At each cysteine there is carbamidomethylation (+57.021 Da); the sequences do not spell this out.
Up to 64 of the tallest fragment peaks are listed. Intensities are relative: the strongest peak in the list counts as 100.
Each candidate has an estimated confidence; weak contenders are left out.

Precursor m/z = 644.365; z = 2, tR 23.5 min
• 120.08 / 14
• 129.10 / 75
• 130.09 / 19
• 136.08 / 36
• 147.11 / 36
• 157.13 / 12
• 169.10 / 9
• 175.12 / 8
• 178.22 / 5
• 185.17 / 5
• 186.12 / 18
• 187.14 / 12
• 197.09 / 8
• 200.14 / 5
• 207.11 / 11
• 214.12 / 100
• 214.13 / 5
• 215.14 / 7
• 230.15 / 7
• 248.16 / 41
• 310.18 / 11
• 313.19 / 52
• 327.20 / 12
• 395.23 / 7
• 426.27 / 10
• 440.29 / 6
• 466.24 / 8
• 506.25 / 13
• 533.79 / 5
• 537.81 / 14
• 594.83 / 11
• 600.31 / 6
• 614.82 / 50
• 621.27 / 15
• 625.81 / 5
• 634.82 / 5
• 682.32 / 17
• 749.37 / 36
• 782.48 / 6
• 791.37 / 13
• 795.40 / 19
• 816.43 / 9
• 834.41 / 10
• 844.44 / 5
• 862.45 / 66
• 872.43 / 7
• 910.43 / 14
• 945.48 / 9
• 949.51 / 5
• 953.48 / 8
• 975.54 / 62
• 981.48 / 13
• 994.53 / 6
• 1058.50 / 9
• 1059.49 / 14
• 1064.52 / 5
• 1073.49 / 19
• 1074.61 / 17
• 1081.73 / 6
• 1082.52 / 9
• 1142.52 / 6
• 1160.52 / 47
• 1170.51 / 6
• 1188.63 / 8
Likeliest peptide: VNVILKDEETK
P(correct): 0.90
Molecular formula: C56H98N14O20
Monoisotopic mass: 1286.7082 Da
Intensity explained: 57%
Taxon: Flavobacterium johnsoniae
Measured neutral mass: 1286.715 Da
What each peak is:
• 120.08 / 14 [?]
• 129.10 / 75 [y(1)-H2O]
• 130.09 / 19 [y(1)-NH3]
• 136.08 / 36 [?]
• 147.11 / 36 [y(1)]
• 157.13 / 12 [?]
• 169.10 / 9 [?]
• 175.12 / 8 [?]
• 178.22 / 5 [?]
• 185.17 / 5 [?]
• 186.12 / 18 [a(2)]
• 187.14 / 12 [?]
• 197.09 / 8 [b(2)-NH3]
• 200.14 / 5 [?]
• 207.11 / 11 [?]
• 214.12 / 100 [b(2)]
• 214.13 / 5 [?]
• 215.14 / 7 [?]
• 230.15 / 7 [y(2)-H2O]
• 248.16 / 41 [y(2)]
• 310.18 / 11 [?]
• 313.19 / 52 [b(3)]
• 327.20 / 12 [internal NVI]
• 395.23 / 7 [?]
• 426.27 / 10 [b(4)]
• 440.29 / 6 [internal NVIL]
• 466.24 / 8 [?]
• 506.25 / 13 [y(4)]
• 533.79 / 5 [?]
• 537.81 / 14 [y(9)++]
• 594.83 / 11 [y(10)++]
• 600.31 / 6 [?]
• 614.82 / 50 [?]
• 621.27 / 15 [y(5)]
• 625.81 / 5 [?]
• 634.82 / 5 [?]
• 682.32 / 17 [?]
• 749.37 / 36 [y(6)]
• 782.48 / 6 [b(7)]
• 791.37 / 13 [?]
• 795.40 / 19 [?]
• 816.43 / 9 [?]
• 834.41 / 10 [?]
• 844.44 / 5 [y(7)-H2O]
• 862.45 / 66 [y(7)]
• 872.43 / 7 [?]
• 910.43 / 14 [?]
• 945.48 / 9 [?]
• 949.51 / 5 [?]
• 953.48 / 8 [?]
• 975.54 / 62 [y(8)]
• 981.48 / 13 [?]
• 994.53 / 6 [?]
• 1058.50 / 9 [?]
• 1059.49 / 14 [?]
• 1064.52 / 5 [?]
• 1073.49 / 19 [?]
• 1074.61 / 17 [y(9)]
• 1081.73 / 6 [?]
• 1082.52 / 9 [?]
• 1142.52 / 6 [?]
• 1160.52 / 47 [?]
• 1170.51 / 6 [?]
• 1188.63 / 8 [?]

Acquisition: The sample was taken from Flavobacterium johnsoniae UW101. Experimental condition: strain: UW101; extract: SDS-PAGE gel bands, trypsin digest. The enzyme used for digestion was trypsin. Acquisition was done on Orbitrap Fusion Lumos.